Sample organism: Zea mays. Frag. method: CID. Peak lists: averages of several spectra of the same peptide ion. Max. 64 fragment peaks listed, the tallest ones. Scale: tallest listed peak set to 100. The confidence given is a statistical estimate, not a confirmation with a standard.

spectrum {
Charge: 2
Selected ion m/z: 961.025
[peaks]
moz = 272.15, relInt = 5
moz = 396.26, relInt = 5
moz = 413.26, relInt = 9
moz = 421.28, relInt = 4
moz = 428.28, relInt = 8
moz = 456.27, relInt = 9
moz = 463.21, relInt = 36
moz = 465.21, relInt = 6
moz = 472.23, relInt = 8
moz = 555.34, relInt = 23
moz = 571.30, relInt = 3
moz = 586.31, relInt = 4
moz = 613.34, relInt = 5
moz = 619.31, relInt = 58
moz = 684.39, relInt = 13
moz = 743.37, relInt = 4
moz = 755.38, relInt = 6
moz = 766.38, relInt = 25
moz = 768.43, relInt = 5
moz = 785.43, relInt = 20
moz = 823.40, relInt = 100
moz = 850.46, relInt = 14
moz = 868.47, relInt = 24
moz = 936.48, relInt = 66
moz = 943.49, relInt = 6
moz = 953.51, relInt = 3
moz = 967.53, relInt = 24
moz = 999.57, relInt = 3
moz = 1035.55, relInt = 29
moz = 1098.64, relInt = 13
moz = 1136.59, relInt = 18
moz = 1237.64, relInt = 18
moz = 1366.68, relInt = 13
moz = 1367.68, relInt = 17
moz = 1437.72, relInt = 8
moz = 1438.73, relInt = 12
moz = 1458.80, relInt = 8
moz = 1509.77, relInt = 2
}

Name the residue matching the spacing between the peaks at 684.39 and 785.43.
The peaks are 101.04 apart, matching threonine (T) with residue mass 101.05.

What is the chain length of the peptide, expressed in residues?
18 amino acid residues.

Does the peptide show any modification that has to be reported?
No, nothing to report.

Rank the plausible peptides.
1) VLVTAAETTVLGFRPPSY 0.99

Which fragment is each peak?
- 272.15: VTA internal
- 413.26: b4
- 463.21: y4
- 555.34: b6
- 619.31: y5
- 684.39: b7
- 766.38: y6
- 785.43: b8
- 823.40: y7
- 868.47: b9-H2O
- 936.48: y8
- 967.53: b10-H2O
- 1035.55: y9
- 1136.59: y10
- 1237.64: y11
- 1366.68: y12
- 1367.68: y12 isotope
- 1437.72: y13
- 1438.73: y13 isotope
- 1458.80: b14